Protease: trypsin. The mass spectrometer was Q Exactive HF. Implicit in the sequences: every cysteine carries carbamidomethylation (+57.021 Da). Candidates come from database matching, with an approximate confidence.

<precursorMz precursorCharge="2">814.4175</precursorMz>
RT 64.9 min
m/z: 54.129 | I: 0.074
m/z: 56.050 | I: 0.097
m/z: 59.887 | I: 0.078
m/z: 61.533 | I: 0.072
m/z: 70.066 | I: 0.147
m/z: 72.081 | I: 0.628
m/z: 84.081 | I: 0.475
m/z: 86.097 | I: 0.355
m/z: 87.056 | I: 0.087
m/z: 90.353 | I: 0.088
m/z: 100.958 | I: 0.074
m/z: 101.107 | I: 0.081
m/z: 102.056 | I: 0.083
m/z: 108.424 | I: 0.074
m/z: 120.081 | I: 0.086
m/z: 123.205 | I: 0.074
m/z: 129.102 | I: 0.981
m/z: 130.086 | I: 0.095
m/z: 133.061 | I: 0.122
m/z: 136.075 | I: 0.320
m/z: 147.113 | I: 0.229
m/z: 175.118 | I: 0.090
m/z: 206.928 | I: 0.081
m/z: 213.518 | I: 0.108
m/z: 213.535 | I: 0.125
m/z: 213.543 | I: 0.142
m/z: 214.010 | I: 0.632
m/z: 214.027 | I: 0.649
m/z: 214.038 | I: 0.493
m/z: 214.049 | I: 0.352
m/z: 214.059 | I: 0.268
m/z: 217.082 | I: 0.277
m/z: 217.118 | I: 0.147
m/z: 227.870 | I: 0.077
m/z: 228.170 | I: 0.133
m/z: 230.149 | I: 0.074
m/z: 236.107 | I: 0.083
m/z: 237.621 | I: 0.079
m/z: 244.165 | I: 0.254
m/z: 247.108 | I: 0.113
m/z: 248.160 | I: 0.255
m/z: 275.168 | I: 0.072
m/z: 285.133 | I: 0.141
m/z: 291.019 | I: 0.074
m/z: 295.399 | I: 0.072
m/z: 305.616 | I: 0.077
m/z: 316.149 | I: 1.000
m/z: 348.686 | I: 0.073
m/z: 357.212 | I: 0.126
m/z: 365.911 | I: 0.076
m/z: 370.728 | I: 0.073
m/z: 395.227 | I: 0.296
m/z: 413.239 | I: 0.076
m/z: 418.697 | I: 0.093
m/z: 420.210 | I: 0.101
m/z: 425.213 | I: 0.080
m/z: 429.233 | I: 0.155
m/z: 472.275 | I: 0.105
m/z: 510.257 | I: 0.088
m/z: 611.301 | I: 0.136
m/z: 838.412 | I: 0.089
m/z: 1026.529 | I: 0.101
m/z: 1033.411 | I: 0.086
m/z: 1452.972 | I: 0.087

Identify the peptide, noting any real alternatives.
KVETGNAAFVTDFTK (99%)

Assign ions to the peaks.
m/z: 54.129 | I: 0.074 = ?
m/z: 56.050 | I: 0.097 = ?
m/z: 59.887 | I: 0.078 = ?
m/z: 61.533 | I: 0.072 = ?
m/z: 70.066 | I: 0.147 = ?
m/z: 72.081 | I: 0.628 = imm(V)
m/z: 84.081 | I: 0.475 = imm(K-NH3)
m/z: 86.097 | I: 0.355 = ?
m/z: 87.056 | I: 0.087 = imm(N)
m/z: 90.353 | I: 0.088 = ?
m/z: 100.958 | I: 0.074 = ?
m/z: 101.107 | I: 0.081 = a1
m/z: 102.056 | I: 0.083 = imm(E)
m/z: 108.424 | I: 0.074 = ?
m/z: 120.081 | I: 0.086 = imm(F)
m/z: 123.205 | I: 0.074 = ?
m/z: 129.102 | I: 0.981 = y1-H2O
m/z: 130.086 | I: 0.095 = y1-NH3
m/z: 133.061 | I: 0.122 = ?
m/z: 136.075 | I: 0.320 = ?
m/z: 147.113 | I: 0.229 = y1
m/z: 175.118 | I: 0.090 = ?
m/z: 206.928 | I: 0.081 = ?
m/z: 213.518 | I: 0.108 = ?
m/z: 213.535 | I: 0.125 = ?
m/z: 213.543 | I: 0.142 = ?
m/z: 214.010 | I: 0.632 = ?
m/z: 214.027 | I: 0.649 = ?
m/z: 214.038 | I: 0.493 = ?
m/z: 214.049 | I: 0.352 = ?
m/z: 214.059 | I: 0.268 = ?
m/z: 217.082 | I: 0.277 = ?
m/z: 217.118 | I: 0.147 = ?
m/z: 227.870 | I: 0.077 = ?
m/z: 228.170 | I: 0.133 = b2
m/z: 230.149 | I: 0.074 = y2-H2O
m/z: 236.107 | I: 0.083 = ?
m/z: 237.621 | I: 0.079 = ?
m/z: 244.165 | I: 0.254 = ?
m/z: 247.108 | I: 0.113 = ?
m/z: 248.160 | I: 0.255 = y2
m/z: 275.168 | I: 0.072 = ?
m/z: 285.133 | I: 0.141 = ?
m/z: 291.019 | I: 0.074 = ?
m/z: 295.399 | I: 0.072 = ?
m/z: 305.616 | I: 0.077 = ?
m/z: 316.149 | I: 1.000 = ?
m/z: 348.686 | I: 0.073 = ?
m/z: 357.212 | I: 0.126 = b3
m/z: 365.911 | I: 0.076 = ?
m/z: 370.728 | I: 0.073 = ?
m/z: 395.227 | I: 0.296 = y3
m/z: 413.239 | I: 0.076 = ?
m/z: 418.697 | I: 0.093 = ?
m/z: 420.210 | I: 0.101 = ?
m/z: 425.213 | I: 0.080 = ?
m/z: 429.233 | I: 0.155 = ?
m/z: 472.275 | I: 0.105 = ?
m/z: 510.257 | I: 0.088 = y4
m/z: 611.301 | I: 0.136 = y5
m/z: 838.412 | I: 0.089 = ?
m/z: 1026.529 | I: 0.101 = ?
m/z: 1033.411 | I: 0.086 = ?
m/z: 1452.972 | I: 0.087 = ?

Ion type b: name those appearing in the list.
b2 and b3.

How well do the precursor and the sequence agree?
That is an error of -3.0 ppm, since the calculated m/z is 814.4199.

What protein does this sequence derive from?
Dolichyl-diphosphooligosaccharide--protein glycosyltransferase subunit WBP1 (CNAG_04743, J9VVQ6), residues 276 to 290.